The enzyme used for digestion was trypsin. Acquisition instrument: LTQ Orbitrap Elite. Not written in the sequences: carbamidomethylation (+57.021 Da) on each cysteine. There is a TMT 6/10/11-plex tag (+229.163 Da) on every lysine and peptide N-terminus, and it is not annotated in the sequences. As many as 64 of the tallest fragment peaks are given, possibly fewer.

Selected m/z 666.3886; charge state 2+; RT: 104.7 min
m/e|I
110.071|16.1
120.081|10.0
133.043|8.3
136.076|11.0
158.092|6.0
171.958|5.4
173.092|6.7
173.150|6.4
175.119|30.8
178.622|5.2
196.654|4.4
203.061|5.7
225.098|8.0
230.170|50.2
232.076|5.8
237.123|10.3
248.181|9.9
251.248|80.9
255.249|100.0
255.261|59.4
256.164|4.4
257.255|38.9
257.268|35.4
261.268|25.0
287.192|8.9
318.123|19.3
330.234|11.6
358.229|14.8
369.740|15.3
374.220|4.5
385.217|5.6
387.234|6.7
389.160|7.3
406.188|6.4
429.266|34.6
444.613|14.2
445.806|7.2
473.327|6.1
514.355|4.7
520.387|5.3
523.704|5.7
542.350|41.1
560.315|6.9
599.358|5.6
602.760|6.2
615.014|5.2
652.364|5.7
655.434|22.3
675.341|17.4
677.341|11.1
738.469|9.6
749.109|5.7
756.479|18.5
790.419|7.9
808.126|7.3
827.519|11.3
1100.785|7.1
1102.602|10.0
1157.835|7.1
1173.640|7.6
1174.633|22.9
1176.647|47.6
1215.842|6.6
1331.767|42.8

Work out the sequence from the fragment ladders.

Taking the precursor at m/z 666.3886 with its charge of 2+, we get a neutral mass of 1330.763 Da.

y series from the C-terminal end, starting value H2O + H+ (19.018):
y1 175.119: +156.101 = R
y3 406.188: +231.069 = a gap that could be A + C(+57.02)
y(n) 677.341: +271.153 = a stretch of undetermined residues
y(n) 790.419: +113.078 = L/I
End of the y ladder to MH+: 541.35 = perhaps R + R, after taking off the terminal +229.16

b ions, from the N-terminus, starting at a proton (1.007):
b1 287.192: +286.185 = G with the terminal +229.16
b2 358.229: +71.037 = A
b3 429.266: +71.037 = A
b4 542.350: +113.084 = L/I
b5 655.434: +113.084 = L/I
b6 756.479: +101.045 = T
b7 827.519: +71.040 = A

Given the precursor mass, the b ion at 827.519 and the y ion at 406.188 break bonds that are 99.07 apart: V

So far the sequence reads GAALLTAV[gap 231.069]R, with masses in place of the unread parts. Leu and Ile weigh the same, so both are written L.

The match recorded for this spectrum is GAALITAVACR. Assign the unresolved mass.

Gap 231.069 -> AC(cam) (231.068)
Peptide mass: 1330.759 Da (calculated).

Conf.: 99%
Peak assignments: y1 (175.119), y3 (406.188), y6 (677.341), y7 (790.419), b1 (287.192), b2 (358.229), b3 (429.266), b4 (542.350), b5 (655.434), b6 (756.479), b7 (827.519), y1-NH3 (158.092), y2-NH3 (318.123), y3-NH3 (389.160), b6-H2O (738.469), a2 (330.234), a4 (514.355), precursor (1331.767), internal AAL (256.164), imm. C(cam) (133.043), whole tag (230.170)